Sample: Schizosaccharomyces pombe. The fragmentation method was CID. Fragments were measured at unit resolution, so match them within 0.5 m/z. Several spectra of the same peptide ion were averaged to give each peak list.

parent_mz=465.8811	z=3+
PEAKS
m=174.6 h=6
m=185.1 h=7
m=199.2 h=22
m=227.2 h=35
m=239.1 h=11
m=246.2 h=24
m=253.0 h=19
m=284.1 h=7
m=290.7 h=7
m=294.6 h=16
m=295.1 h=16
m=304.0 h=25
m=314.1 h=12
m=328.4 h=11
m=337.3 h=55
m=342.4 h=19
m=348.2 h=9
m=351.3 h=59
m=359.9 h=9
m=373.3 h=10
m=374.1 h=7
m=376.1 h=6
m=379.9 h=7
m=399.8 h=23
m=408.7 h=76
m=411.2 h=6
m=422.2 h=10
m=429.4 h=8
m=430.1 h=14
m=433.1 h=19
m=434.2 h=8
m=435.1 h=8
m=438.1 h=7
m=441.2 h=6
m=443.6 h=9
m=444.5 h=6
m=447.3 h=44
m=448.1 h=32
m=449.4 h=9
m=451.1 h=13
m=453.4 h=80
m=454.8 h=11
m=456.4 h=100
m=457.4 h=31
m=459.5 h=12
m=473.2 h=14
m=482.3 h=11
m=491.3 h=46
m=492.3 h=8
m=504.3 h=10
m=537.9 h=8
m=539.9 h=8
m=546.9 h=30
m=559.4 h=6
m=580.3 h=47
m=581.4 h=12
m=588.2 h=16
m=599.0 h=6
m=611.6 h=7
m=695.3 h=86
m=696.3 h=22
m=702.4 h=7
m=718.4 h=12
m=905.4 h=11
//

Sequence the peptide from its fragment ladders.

Precursor neutral mass is 1394.621 Da (m/z 465.8811, charge state 3+).

The y ions, taken from the C-terminus, build up from water plus a proton (19.018):
y2 304.0: +285.0 = perhaps E + R, or V + W (order unknown)
y3 433.1: +129.1 = E
y4 580.3: +147.2 = F
y5 695.3: +115.0 = D
y7 905.4: +210.1 = perhaps L/I + P (order unknown)
Going from the last y ion to the whole peptide (MH+): 490.2 = an open gap

b series, read from the N-terminus, beginning at a proton (1.007):
b2 239.1: +238.1 = perhaps H + T (order unknown)
b3 376.1: +137.0 = H
b4 491.3: +115.2 = D
b5 588.2: +96.9 = P

b 588.2 plus y 695.3 differs from the neutral mass plus two protons by 113.1 = L/I

Partial sequence: <238.1>HDPLDFE<285.0>. Leu and Ile weigh the same, so both are written L.

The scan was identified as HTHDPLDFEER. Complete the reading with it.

- HT: calculated 238.107, observed 238.1
- ER: calculated 285.144, observed 285.0
The whole peptide comes to 1394.621 Da, against 1394.621 measured.

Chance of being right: 0.99
Explained peaks: 695.3 is y5 | 453.4 is y7^2+ | 408.7 is b7^2+ | 351.3 is b6^2+ | 580.3 is y4 | 491.3 is b4 | 546.9 is b9^2+ | 304.0 is y2 | 246.2 is b4^2+ | 399.8 is b7-H2O^2+ | 696.3 is y5 13C | 433.1 is y3 | 294.6 is b5^2+ | 588.2 is b5 | 473.2 is b4-H2O or b8-H2O^2+ | 581.4 is y4 13C | 482.3 is b8^2+ | 239.1 is b2 | 905.4 is y7 | 348.2 is y5^2+ or a3 | 537.9 is b9-H2O^2+ | 492.3 is b4 13C | 290.7 is y4^2+ | 376.1 is b3